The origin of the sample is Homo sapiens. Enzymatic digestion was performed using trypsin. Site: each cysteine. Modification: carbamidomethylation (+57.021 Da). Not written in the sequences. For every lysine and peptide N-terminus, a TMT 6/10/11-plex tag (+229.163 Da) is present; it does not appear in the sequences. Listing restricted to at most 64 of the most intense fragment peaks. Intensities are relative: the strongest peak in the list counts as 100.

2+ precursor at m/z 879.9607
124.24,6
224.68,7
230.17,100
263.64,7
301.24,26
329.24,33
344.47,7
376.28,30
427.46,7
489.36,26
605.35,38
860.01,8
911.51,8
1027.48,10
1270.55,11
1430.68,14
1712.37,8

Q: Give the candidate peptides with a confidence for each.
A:
* VFEFCDQDLK 99%

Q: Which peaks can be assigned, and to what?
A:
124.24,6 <?>
224.68,7 <?>
230.17,100 <intact tag>
263.64,7 <?>
301.24,26 <a1>
329.24,33 <b1>
344.47,7 <?>
376.28,30 <y1>
427.46,7 <?>
489.36,26 <y2>
605.35,38 <b3>
860.01,8 <?>
911.51,8 <?>
1027.48,10 <b6>
1270.55,11 <b8>
1430.68,14 <y9>
1712.37,8 <?>

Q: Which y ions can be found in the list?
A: y1, y2 and y9.

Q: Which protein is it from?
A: Cyclin-dependent kinase 5 (CDK5, Q00535), residues 79 to 88.

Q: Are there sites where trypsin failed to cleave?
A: It has none.